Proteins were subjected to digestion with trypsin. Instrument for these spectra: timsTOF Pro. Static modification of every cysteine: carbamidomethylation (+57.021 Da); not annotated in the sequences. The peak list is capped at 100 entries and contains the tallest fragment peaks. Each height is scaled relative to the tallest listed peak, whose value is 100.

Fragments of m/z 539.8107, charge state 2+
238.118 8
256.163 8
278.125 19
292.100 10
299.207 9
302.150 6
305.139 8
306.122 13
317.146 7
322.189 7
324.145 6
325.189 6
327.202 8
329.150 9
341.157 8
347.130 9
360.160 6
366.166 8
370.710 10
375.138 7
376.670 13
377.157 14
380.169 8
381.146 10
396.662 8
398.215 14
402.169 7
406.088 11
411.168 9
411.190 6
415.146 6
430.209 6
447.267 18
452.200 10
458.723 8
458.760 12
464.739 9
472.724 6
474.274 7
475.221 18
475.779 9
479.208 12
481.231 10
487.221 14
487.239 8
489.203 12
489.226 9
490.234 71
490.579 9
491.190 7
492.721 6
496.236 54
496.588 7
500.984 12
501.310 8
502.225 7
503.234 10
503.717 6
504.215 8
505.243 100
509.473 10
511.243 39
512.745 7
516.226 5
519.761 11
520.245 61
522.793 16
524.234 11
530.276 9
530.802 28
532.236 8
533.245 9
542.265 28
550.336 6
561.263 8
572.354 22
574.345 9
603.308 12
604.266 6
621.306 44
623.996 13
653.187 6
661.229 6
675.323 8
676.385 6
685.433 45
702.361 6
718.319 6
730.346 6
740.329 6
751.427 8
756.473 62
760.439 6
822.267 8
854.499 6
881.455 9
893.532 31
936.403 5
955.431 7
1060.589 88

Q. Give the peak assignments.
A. {"501.31": "y5", "572.35": "y6", "685.43": "y7", "756.47": "y8", "893.53": "y9", "447.27": "y9^2+", "475.78": "y10^2+", "305.14": "b3-H2O", "306.12": "b3-NH3", "377.16": "b4-NH3", "490.23": "b5-NH3", "702.36": "b8-H2O", "530.80": "precursor-H2O^2+", "256.16": "int. AIA", "322.19": "int. HAI", "327.20": "int. AIAA"}

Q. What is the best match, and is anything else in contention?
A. QGHAIAAALAR
How sure: very strong, 99%

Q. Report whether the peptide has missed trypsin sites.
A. None present.

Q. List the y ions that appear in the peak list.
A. y5, y6, y7, y8, y9 and y10.